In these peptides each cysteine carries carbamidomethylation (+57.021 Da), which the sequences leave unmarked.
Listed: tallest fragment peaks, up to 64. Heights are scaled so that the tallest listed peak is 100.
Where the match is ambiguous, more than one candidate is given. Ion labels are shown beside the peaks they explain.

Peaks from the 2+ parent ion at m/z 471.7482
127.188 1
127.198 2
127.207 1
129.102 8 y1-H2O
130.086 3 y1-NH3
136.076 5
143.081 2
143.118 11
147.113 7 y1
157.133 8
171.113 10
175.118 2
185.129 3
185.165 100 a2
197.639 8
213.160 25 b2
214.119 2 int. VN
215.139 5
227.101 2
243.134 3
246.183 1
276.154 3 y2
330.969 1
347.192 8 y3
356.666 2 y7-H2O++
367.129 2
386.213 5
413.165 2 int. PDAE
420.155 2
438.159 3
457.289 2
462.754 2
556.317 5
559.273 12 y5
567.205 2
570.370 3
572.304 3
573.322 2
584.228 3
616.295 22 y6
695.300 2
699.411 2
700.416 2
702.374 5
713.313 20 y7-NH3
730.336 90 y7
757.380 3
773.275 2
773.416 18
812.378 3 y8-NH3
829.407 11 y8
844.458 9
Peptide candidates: {"LVNGPDAEK": 0.99}
Theoretical neutral mass: 941.4818 Da; Mass error: +0.0 ppm; Explained intensity: 69%; Bond coverage: 7 of 8; Measured neutral mass: 941.482 Da; Stretches of unproven order: P5-D6

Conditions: Proteins were proteolysed with trypsin. Acquired with HCD fragmentation.